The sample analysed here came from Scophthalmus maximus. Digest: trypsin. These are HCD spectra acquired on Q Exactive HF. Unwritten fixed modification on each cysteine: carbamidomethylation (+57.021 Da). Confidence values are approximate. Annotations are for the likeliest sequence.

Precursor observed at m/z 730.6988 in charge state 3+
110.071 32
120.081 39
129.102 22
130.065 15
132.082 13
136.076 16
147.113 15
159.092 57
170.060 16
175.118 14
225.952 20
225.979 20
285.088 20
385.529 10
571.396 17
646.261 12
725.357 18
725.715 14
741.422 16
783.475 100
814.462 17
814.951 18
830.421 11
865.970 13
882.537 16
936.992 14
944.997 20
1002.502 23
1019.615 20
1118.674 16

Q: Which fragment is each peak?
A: {"y1 +R": 175.118, "y5": 571.396, "y7 +PD": 783.475, "y8 +V": 882.537, "y9 +H": 1019.615, "y10 +V": 1118.674, "y14^2+": 814.462, "y16^2+ +CT": 944.997, "y17^2+ +D": 1002.502, "b10-17^2+": 646.261, "imm H": 110.071, "imm F": 120.081, "imm W": 159.092}

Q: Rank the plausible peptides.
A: WDCTFNFTVHVPDLALVR
Assignment confidence: 99%

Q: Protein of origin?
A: Phosphoinositide phospholipase C (SMAX5B_016682, A0A2U9CKN1), residues 700 to 717.

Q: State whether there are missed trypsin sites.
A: The peptide contains none.